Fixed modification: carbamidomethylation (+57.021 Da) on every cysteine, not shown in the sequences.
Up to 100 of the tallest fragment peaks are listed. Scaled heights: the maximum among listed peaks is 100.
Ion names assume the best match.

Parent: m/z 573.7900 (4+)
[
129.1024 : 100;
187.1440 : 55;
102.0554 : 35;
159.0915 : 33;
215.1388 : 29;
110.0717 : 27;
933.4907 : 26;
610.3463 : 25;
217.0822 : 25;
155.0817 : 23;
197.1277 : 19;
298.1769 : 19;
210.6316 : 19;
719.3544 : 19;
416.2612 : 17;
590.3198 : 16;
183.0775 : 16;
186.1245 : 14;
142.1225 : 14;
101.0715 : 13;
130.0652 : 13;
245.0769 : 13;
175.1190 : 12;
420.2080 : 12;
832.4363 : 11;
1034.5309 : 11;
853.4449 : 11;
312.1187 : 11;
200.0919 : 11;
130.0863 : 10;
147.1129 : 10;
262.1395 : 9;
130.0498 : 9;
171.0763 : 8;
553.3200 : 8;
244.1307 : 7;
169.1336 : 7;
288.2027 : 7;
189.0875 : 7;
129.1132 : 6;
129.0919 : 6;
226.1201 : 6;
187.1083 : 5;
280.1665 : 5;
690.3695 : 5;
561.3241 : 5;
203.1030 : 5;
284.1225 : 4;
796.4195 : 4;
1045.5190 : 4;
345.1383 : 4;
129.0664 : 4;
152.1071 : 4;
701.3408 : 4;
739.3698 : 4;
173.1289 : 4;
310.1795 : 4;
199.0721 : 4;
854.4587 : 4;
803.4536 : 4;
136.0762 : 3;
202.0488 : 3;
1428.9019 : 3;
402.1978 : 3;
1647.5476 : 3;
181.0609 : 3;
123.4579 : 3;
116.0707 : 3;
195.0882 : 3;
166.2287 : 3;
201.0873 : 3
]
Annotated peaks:
y1 +R 175.1190
y2 +I 288.2027
y3 +Q 416.2612
y4 +H 553.3200
y5 +G 610.3463
y6 +W 796.4195
y7 +G 853.4449
b2 +[-17.0265]-QA 183.0775
b3 +E 312.1187
a2 155.0817
a3 284.1225
GKTD internal 402.1978
Q immonium 101.0715
E immonium 102.0554
H immonium 110.0717
R immonium 129.1132
W immonium 159.0915
Top candidate: [-17.0265]-QAEADKLEAGKTDVGWGHQIR
P(correct): 99%
Mods: cyclisation to pyroglutamate on the N-terminus
Formula: C99H154N30O33
Mass error: +0.6 ppm
Share of listed intensity explained: 30%
Bonds covered: 9 of 20
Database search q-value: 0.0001
Protein: Peptide chain release factor 2 (prfB, A0AAE5ZBJ8)
Position in protein: 306-326
Neutral mass: 2291.131 Da
Order taken from the database: Q1-A2, A4-V14

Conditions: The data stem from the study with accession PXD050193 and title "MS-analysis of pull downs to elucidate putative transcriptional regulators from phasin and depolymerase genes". The biological source of the sample is Cupriavidus necator H16. Experimental condition: strain: Re2058/pCB113 (derived from H16); material: promoter pull-down eluate from crude protein extract; medium: mineral salts medium with canola oil and urea; treatment: promoter DNA pull-down. The protease used was trypsin. Analysis was carried out on Q Exactive HF. Fragments with a clear isotope pattern were recalculated as singly charged ions.